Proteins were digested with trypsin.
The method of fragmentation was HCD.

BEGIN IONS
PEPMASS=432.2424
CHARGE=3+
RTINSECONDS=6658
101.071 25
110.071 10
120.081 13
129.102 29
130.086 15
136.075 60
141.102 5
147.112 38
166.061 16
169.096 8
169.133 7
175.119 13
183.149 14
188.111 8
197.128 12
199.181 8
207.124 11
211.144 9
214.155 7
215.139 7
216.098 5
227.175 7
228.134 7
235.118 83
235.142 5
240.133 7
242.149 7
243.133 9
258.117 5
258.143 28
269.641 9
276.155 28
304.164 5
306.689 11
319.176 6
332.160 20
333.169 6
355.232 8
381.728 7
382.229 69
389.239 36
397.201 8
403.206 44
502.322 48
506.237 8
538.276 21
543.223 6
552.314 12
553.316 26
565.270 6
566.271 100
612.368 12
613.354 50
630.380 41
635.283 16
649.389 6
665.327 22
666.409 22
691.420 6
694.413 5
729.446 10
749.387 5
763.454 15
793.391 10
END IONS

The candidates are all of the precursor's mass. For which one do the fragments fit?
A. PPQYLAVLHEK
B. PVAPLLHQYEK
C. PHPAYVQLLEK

Final answer: C, PHPAYVQLLEK. Matched b and y ion counts: 2 for A, 3 for B and 12 for C.

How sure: confident
Peak identities: 101.071: Imm-Q; 110.071: Imm-H; 129.102: y1-H2O; 130.086: y1-NH3; 136.075: Imm-Y; 141.102: PA-CO internal; 147.112: y1; 169.096: PA internal; 199.181: LL-CO internal; 207.124: a2; 214.155: QL-CO internal; 215.139: LE-CO internal; 227.175: LL internal; 228.134: VQ internal; 235.118: b2; 242.149: QL internal; 243.133: LE internal; 258.143: y2-H2O; 276.155: y2; 306.689: y5-H2O++; 332.160: PAY internal; 333.169: b6++; 355.232: QLL internal; 389.239: y3; 397.201: b7++; 403.206: b4; 502.322: y4; 538.276: a5; 566.271: b5; 612.368: y5-H2O; 613.354: y5-NH3; 630.380: y5; 729.446: y6; 793.391: b7